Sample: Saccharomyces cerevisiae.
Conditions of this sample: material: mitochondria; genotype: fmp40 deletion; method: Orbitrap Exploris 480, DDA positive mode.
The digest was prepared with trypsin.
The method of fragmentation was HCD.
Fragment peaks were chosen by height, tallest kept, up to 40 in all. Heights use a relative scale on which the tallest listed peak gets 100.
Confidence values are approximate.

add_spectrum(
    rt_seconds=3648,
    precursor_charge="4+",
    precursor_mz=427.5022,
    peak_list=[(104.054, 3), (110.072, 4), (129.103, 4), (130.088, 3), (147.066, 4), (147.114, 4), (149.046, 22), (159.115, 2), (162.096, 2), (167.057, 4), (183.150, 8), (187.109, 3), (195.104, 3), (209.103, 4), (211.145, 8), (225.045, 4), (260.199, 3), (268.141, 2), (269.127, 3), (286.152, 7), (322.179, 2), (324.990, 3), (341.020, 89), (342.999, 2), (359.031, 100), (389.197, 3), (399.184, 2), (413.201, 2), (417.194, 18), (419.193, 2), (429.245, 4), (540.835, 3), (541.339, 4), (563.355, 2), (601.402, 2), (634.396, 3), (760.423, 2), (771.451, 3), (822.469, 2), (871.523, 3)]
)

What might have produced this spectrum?
1. ERMPLPLVHAFGVLK, 99%

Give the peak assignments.
104.054 (imm. M) | 110.072 (imm. H) | 129.103 (y1-H2O) | 130.088 (y1-NH3) | 147.114 (y1) | 209.103 (b3++) | 260.199 (y2) | 268.141 (b2-H2O) | 269.127 (b2-NH3) | 286.152 (b2) | 389.197 (a3) | 399.184 (b3-H2O) | 417.194 (b3) | 540.835 (y10++) | 563.355 (y5) | 634.396 (y6) | 771.451 (y7)

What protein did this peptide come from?
Fumarate hydratase, mitochondrial (FUM1, P08417), residues 64 to 78.